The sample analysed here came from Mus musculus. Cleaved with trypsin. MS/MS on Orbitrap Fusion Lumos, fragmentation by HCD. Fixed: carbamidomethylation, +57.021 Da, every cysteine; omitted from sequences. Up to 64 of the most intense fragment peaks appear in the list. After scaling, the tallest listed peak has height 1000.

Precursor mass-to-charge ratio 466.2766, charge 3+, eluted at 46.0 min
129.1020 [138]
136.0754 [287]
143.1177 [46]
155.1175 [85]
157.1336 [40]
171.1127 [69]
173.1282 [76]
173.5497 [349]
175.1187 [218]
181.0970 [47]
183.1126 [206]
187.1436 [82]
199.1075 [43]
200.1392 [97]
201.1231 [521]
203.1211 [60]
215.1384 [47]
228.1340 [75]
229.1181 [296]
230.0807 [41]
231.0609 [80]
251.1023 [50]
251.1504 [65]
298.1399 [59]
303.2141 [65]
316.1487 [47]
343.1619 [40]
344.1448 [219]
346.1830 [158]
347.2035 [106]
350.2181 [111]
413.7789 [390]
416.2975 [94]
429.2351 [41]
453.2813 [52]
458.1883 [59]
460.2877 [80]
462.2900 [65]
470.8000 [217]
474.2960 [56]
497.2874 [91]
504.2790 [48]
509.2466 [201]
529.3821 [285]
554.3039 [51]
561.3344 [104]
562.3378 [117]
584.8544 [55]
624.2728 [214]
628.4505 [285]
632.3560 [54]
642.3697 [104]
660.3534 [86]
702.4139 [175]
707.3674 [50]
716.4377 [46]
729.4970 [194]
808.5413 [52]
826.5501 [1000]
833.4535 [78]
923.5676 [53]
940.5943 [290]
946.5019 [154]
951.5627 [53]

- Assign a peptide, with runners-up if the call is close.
  1. LDDINPTVLIKR, very high

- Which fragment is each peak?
  internal-PT-CO = 171.1127 | y1+ = 175.1187 | internal-PT-H2O = 181.0970 | internal-PT = 199.1075 | y3-NH3++ = 200.1392 | a2+ = 201.1231 | internal-IN = 228.1340 | b2+ = 229.1181 | internal-DD = 231.0609 | y2+ = 303.2141 | a3+ = 316.1487 | internal-DIN = 343.1619 | b3+ = 344.1448 | y7++ = 413.7789 | y3+ = 416.2975 | internal-DDIN = 458.1883 | y8-NH3++ = 462.2900 | y8++ = 470.8000 | y4+ = 529.3821 | y10++ = 584.8544 | y5+ = 628.4505 | y11++ = 642.3697 | y6+ = 729.4970 | y7-H2O+ = 808.5413 | y7+ = 826.5501 | y8-NH3+ = 923.5676 | y8+ = 940.5943

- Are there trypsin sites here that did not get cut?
  1 found, after K11.

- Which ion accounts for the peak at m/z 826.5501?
  m/z 826.5501 is y7+: the last 7 residues (PTVLIKR), charge 1+.